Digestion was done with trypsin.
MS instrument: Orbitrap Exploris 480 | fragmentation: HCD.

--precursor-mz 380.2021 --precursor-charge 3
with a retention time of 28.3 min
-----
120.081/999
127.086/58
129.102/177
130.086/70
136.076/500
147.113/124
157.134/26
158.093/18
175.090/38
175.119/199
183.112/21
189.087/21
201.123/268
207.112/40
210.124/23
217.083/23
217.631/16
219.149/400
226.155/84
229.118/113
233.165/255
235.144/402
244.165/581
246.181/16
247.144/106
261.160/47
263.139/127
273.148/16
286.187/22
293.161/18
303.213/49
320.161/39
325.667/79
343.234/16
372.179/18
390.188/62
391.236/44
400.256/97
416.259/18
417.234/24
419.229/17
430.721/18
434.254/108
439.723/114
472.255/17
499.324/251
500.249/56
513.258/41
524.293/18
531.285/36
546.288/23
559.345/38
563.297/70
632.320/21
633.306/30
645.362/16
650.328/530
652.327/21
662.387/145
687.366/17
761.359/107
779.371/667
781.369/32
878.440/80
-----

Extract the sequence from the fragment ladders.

With m/z 380.2021 and charge 3+, the precursor has a neutral mass of 1137.584 Da.

y series, C-terminal end first, starting from the mass of water plus a proton (19.018):
y1 175.119: +156.101 = R
y2 303.213: +128.094 = K
y3 434.254: +131.041 = M
y4 563.297: +129.043 = E
y5 650.328: +87.031 = S
y6 779.371: +129.043 = E
y7 878.440: +99.069 = V
MH+ exceeds the last y ion by 260.15, corresponding to a gap (could be F + L/I, in either order)

Partial sequence: [gap 260.15]VESEMKR.

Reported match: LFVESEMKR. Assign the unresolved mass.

LF weighs 260.152, for the gap of 260.15.
Peptide mass: 1137.585 Da (calculated).

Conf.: secure
Peak labels:
120.081	imm. F
158.093	y1-NH3
175.119	y1
189.087	ES-CO internal
201.123	VE-CO internal
217.083	ES internal
217.631	y3 2+
219.149	FV-CO internal
229.118	VE internal
233.165	a2
247.144	FV internal
261.160	b2
273.148	y4-H2O 2+
286.187	y2-NH3
303.213	y2
325.667	y5 2+
390.188	y6 2+
430.721	y7-H2O 2+
434.254	y3
439.723	y7 2+
513.258	y8 2+
563.297	y4
632.320	y5-H2O
633.306	y5-NH3
650.328	y5
761.359	y6-H2O
779.371	y6
878.440	y7